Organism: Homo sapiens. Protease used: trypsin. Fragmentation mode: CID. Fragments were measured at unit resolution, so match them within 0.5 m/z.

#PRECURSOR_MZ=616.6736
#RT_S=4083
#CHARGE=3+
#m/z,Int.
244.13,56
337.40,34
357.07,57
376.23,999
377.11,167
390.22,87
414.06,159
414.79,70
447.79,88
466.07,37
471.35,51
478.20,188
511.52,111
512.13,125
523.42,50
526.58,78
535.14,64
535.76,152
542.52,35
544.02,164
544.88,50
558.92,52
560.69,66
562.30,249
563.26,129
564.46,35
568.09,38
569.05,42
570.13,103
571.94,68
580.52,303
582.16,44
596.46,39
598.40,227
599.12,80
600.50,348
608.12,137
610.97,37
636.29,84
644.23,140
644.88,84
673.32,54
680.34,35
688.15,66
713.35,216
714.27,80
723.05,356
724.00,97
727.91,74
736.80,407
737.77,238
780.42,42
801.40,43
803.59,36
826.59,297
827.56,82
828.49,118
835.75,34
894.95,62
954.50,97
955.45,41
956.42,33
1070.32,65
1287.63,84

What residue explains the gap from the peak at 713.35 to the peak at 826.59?
The gap equals 113.24 and corresponds to leucine or isoleucine (L/I), which has a residue mass of 113.08.

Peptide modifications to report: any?
Yes, the following: a TMT 6/10/11-plex tag on the N-terminus, carbamidomethylation on C8 and a TMT 6/10/11-plex tag on K11.

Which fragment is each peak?
376.23 [y_1 +K(+229.16)] | 562.30 [y_2 +W] | 390.22 [y_4²⁺ +C(+57.02)G] | 447.79 [y_5²⁺ +D] | 512.13 [y_6²⁺ +Q] | 471.35 [b_2 +(+229.16)-LQ] | 600.50 [b_3 +E] | 713.35 [b_4 +L] | 826.59 [b_5 +L] | 414.06 [b_5²⁺] | 954.50 [b_6 +Q] | 478.20 [b_6²⁺] | 535.76 [b_7²⁺ +D] | 644.23 [b_9²⁺ +C(+57.02)G] | 736.80 [b_10²⁺ +W] | 680.34 [y_9-H2O²⁺] | 727.91 [b_10-H2O²⁺] | 377.11 [y_1 13C] | 714.27 [b_4 13C] | 827.56 [b_5 13C] | 955.45 [b_6 13C]

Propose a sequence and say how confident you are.
(+229.16)-LQELLQDC(+57.02)GWK(+229.16)
Est. probability: 99%